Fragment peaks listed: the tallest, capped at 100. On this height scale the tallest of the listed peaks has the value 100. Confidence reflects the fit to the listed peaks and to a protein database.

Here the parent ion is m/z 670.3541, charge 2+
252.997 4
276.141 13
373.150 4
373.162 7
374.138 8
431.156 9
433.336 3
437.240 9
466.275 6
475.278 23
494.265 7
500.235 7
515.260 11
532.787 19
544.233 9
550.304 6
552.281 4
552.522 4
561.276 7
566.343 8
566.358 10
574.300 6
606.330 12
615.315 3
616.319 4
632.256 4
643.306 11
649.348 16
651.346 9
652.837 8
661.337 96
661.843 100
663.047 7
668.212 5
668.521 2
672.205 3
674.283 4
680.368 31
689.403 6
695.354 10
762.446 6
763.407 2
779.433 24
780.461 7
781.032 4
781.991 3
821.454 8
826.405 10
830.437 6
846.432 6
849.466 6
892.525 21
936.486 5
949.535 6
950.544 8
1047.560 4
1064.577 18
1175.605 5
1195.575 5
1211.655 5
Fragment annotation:
| m/z | ion |
|---|---|
| 466.275 | y3 +YRK |
| 680.368 | y5 +DV |
| 779.433 | y6 +V |
| 892.525 | y7 +L |
| 949.535 | y8 +G |
| 475.278 | y8²⁺ |
| 1064.577 | y9 +N[Deamidated] |
| 532.787 | y9²⁺ |
| 1211.655 | y10 +F |
| 606.330 | y10²⁺ |
| 561.276 | b5 |
| 1047.560 | y9-NH3 |
| 373.150 | b3-H2O |
| 374.138 | b3-NH3 |
| 431.156 | b4-NH3 |
| 544.233 | b5-NH3 |
| 643.306 | b6-NH3 |
| 1175.605 | b10-H2O |
| 661.337 | parent-H2O²⁺ |
| 661.843 | parent-NH3²⁺ |
Top candidate: QFN[Deamidated]GLVDVYRK
Est. probability: 99%
Close rivals: none
Mods: deamidation on N3
Molecular formula: C61H94N16O18
Monoisotopic mass: 1338.6932 Da
Cleavages seen: 7 of 10
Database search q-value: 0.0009
Species: Chlamydomonas reinhardtii
Residues whose order the peaks leave open: D7-V8, Y9-K11

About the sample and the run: Proteolysis: trypsin. Mass spectrometer used: Q Exactive.